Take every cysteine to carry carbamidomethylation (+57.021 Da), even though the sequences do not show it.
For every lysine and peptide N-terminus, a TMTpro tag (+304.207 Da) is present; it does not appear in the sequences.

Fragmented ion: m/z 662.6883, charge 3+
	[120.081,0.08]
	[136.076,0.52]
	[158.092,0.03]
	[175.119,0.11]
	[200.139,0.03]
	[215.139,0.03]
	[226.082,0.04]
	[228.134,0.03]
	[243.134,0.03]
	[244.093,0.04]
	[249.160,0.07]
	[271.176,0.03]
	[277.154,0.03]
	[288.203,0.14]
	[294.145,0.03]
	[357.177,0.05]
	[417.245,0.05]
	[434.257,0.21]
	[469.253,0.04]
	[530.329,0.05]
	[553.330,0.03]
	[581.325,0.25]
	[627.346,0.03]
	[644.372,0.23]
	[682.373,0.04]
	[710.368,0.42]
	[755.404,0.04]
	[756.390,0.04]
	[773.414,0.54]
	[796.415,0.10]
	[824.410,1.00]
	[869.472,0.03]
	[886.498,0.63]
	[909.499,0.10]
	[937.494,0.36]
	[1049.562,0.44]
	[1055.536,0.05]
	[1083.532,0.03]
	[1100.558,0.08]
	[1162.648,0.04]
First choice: EFENLYIENLELR
Confidence: 0.99
Mods: only the fixed ones
Monoisotopic mass: 1985.0430 Da
Share of listed intensity explained: 98%
Protein's organism: Rattus norvegicus
Neutral mass: 1985.043 Da
Ion assignments:
	[120.081,0.08] [imm(F)]
	[136.076,0.52] [imm(Y)]
	[158.092,0.03] [y1-NH3]
	[175.119,0.11] [y1]
	[200.139,0.03] [int. NL-CO]
	[215.139,0.03] [int. IE-CO]
	[226.082,0.04] [int. EN-H2O]
	[228.134,0.03] [int. NL]
	[243.134,0.03] [int. IE]
	[244.093,0.04] [int. EN]
	[249.160,0.07] [int. LY-CO]
	[271.176,0.03] [y2-NH3]
	[277.154,0.03] [int. LY]
	[288.203,0.14] [y2]
	[294.145,0.03] [n/a]
	[357.177,0.05] [int. ENL]
	[417.245,0.05] [y3]
	[434.257,0.21] [b1]
	[469.253,0.04] [n/a]
	[530.329,0.05] [y4]
	[553.330,0.03] [a2]
	[581.325,0.25] [b2]
	[627.346,0.03] [y5-NH3]
	[644.372,0.23] [y5]
	[682.373,0.04] [a3]
	[710.368,0.42] [b3]
	[755.404,0.04] [y6-H2O]
	[756.390,0.04] [y6-NH3]
	[773.414,0.54] [y6]
	[796.415,0.10] [a4]
	[824.410,1.00] [b4]
	[869.472,0.03] [y7-NH3]
	[886.498,0.63] [y7]
	[909.499,0.10] [a5]
	[937.494,0.36] [b5]
	[1049.562,0.44] [y8]
	[1055.536,0.05] [n/a]
	[1083.532,0.03] [b6-NH3]
	[1100.558,0.08] [b6]
	[1162.648,0.04] [y9]

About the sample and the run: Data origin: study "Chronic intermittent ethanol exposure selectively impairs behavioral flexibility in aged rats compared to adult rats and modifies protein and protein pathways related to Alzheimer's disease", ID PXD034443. The sample material stems from Rattus norvegicus. Sample conditions: material: hippocampus; time: aged (70 weeks old at start); tmt mix: ethanol gavage and water gavage rats; fraction: 18. Peptides were generated by digestion with trypsin. Recorded on Q Exactive HF.